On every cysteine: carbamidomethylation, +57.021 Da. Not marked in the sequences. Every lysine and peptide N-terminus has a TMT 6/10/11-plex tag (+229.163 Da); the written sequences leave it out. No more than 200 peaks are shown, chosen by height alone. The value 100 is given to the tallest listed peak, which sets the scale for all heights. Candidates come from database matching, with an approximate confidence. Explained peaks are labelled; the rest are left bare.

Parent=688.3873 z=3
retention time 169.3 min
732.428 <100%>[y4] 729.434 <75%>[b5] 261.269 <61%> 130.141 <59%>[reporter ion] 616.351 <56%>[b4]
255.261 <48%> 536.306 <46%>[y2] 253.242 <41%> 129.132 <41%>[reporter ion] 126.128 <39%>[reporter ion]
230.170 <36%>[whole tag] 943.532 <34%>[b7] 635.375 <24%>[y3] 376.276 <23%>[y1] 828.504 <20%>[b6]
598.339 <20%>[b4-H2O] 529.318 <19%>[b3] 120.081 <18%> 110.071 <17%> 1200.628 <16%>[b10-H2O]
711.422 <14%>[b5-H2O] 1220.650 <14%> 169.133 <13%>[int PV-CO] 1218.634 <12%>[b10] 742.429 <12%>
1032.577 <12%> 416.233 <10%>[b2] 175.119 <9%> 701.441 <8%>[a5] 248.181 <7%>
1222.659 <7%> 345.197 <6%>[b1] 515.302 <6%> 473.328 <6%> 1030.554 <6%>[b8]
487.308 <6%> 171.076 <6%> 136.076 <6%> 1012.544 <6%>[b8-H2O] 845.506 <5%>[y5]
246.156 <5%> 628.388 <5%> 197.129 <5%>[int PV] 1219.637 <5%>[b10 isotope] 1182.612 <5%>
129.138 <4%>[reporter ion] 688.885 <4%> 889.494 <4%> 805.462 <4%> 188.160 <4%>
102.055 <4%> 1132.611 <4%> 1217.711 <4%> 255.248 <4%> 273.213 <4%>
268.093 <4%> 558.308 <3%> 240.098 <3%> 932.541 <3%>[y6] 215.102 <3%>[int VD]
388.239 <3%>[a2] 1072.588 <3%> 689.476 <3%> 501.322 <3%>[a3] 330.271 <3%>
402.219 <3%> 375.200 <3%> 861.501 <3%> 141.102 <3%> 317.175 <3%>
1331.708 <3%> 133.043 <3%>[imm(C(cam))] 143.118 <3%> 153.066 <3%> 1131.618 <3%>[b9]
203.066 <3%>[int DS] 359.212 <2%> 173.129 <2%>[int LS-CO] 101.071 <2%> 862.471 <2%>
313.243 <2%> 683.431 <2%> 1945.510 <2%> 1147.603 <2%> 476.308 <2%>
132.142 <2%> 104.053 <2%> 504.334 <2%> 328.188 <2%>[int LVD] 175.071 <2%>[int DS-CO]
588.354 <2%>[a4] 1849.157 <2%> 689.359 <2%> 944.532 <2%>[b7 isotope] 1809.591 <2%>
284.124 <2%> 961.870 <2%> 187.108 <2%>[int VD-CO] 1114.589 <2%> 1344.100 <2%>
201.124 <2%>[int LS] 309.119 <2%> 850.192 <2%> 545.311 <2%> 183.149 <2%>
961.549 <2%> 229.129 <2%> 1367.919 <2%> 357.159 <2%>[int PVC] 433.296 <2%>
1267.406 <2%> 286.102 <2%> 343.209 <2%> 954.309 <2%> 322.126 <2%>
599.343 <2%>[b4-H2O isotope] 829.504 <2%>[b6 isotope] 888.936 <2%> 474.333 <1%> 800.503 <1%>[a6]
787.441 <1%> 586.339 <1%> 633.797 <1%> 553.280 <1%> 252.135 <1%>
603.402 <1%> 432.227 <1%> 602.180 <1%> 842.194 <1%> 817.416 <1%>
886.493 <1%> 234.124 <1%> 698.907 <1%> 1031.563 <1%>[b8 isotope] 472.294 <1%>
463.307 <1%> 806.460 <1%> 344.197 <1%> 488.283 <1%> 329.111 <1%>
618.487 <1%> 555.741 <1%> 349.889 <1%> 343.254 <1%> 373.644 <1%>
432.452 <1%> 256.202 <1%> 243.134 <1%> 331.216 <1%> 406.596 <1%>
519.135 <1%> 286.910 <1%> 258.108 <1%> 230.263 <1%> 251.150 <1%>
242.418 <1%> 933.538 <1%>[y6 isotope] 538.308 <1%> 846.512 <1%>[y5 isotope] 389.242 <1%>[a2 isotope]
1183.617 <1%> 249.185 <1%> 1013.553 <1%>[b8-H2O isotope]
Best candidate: DALSLVDSTSLPVCK - 0.99
Elemental formula: C84[13C]8H157N19[15N]2O29S
Calculated monoisotopic mass: 2062.1386 Da
Precursor mass error: +0.7 ppm
Explained intensity: 61%
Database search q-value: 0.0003
From protein: Aprataxin and PNK-like factor PBZ domain-containing protein (MGAL_10B039129, A0A8B6FHH6)
Residues: 51-65
Species: Mytilus galloprovincialis
Precursor neutral mass: 2062.140 Da
Order not shown by the fragments: none

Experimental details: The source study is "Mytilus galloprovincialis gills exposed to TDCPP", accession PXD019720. The sample under study is from Mytilus galloprovincialis. Digestion protease: trypsin. The mass spectrometer used for acquisition was LTQ Orbitrap Elite.